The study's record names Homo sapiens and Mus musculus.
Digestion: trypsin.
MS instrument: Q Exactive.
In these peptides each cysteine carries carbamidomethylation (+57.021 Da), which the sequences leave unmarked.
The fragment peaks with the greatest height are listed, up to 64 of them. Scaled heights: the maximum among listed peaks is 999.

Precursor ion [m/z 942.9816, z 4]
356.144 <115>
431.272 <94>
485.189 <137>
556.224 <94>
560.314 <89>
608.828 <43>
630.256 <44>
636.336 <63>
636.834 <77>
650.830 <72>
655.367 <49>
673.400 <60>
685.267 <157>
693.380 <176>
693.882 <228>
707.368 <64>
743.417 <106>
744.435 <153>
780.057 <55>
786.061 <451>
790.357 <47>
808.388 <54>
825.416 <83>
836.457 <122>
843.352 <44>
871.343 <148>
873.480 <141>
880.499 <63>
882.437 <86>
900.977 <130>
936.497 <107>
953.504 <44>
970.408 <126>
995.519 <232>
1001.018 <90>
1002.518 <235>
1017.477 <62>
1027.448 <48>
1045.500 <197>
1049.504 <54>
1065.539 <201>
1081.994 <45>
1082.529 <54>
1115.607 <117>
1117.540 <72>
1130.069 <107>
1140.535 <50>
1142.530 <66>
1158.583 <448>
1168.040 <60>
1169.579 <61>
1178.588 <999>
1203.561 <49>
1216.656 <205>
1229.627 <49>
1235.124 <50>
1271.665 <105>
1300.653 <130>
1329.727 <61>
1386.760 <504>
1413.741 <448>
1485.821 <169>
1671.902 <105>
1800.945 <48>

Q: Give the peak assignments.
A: 356.144 is int. PEE, 431.272 is y3, 485.189 is int. PEEE, 556.224 is int. PEEEA, 560.314 is y4, 608.828 is y10^2+, 650.830 is b11^2+, 673.400 is y5, 685.267 is int. PEEEAE, 693.882 is y12^2+, 707.368 is b12^2+, 743.417 is y13^2+, 744.435 is y6, 786.061 is y20^3+, 808.388 is b7-NH3, 825.416 is b7, 836.457 is y14^2+, 873.480 is y7, 900.977 is y15^2+, 936.497 is y16^2+, 953.504 is b8, 1001.018 is y17^2+, 1002.518 is y8, 1049.504 is b18^2+, 1065.539 is y18^2+, 1115.607 is y9, 1130.069 is y19^2+, 1142.530 is b19^2+, 1169.579 is y20-H2O^2+, 1178.588 is y20^2+, 1216.656 is y10, 1229.627 is b10, 1235.124 is y21^2+, 1300.653 is b11, 1329.727 is y11, 1386.760 is y12, 1413.741 is b12, 1485.821 is y13, 1671.902 is y14, 1800.945 is y15

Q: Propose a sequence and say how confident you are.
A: AAIYDKYKEFAIPEEEAEWVGLTLEEAIEKQR
P(correct): 0.99

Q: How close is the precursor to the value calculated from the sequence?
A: The calculated value is m/z 942.9806, and the resulting error is +1.0 ppm.

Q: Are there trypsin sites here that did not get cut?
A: Count: 3. Location: after K6, K8 and K30.